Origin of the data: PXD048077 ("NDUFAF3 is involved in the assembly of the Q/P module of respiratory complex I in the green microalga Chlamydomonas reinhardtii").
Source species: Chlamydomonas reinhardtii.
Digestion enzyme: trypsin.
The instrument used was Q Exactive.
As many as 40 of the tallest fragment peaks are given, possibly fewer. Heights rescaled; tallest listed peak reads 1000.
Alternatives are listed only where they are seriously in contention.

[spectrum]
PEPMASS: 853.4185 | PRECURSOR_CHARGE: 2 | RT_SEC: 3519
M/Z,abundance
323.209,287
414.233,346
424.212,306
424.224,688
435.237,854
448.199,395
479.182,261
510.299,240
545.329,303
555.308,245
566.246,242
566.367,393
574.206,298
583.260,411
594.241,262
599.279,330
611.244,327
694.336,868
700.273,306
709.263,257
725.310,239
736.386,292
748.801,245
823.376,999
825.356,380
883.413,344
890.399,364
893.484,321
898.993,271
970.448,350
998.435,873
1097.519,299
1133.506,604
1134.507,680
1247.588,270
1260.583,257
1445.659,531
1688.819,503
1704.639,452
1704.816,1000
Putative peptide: ISATSIYFEQMPYR (90%)
Calculated monoisotopic mass: 1704.8181 Da; Precursor mass error: +2.5 ppm; Explained intensity: 33%; Protein's organism: Chlamydomonas reinhardtii; Measured neutral mass: 1704.822 Da
Annotation:
mz,ion
823.376,y6
694.336,y5
435.237,y3
424.224,IYF internal
1134.507,y8 13C
1133.506,y8
970.448,y7
736.386,b7
555.308,b6-H2O